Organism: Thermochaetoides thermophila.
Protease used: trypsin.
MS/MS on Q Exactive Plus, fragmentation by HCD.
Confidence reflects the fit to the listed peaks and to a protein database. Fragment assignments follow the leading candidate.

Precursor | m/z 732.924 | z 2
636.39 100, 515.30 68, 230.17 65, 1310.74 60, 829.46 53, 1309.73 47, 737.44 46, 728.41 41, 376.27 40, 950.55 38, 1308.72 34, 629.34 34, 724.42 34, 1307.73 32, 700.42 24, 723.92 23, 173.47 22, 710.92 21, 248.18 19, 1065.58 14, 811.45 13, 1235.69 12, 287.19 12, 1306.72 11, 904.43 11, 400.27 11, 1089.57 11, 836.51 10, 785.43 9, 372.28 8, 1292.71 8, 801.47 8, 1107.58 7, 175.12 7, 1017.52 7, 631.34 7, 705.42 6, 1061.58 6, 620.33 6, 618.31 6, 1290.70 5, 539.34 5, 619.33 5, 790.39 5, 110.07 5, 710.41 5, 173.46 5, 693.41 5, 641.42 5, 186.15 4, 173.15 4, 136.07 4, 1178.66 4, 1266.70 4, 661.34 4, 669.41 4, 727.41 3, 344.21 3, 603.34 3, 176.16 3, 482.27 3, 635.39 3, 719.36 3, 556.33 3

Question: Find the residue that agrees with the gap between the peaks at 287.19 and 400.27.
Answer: The gap amounts to 113.08; the matching residue is leucine or isoleucine (L/I) at residue mass 113.08.

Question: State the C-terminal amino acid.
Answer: Lysine, K.

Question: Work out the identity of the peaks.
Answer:
| m/z | ion |
|---|---|
| 376.27 | y1 |
| 539.34 | y2 |
| 636.39 | y3 |
| 737.44 | y4 |
| 836.51 | y5 |
| 950.55 | y6 |
| 1065.58 | y7 |
| 1178.66 | y8 |
| 287.19 | b1 |
| 400.27 | b2 |
| 515.30 | b3 |
| 629.34 | b4 |
| 728.41 | b5 |
| 829.46 | b6 |
| 1089.57 | b8 |
| 710.41 | b5-H2O |
| 811.45 | b6-H2O |
| 372.28 | a2 |
| 700.42 | a5 |
| 801.47 | a6 |
| 1061.58 | a8 |
| 723.92 | parent-H2O++ |
| 724.42 | parent-NH3++ |
| 136.07 | imm. Y |
| 230.17 | whole tag |

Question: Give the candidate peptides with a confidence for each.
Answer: (tmt)-GLDNVTPYK(tmt), firm, 99%

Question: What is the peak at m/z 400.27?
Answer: At m/z 400.27: b2, corresponding to the first 2 residues (GL), charge 1+.

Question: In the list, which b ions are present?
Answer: b1, b2, b3, b4, b5, b6 and b8.

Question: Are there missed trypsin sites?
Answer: Missed cleavages: none.

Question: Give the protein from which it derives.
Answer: Protein disulfide-isomerase (CTHT_0067360, G0SGS2, Chaetomium thermophilum), residues 102 to 110.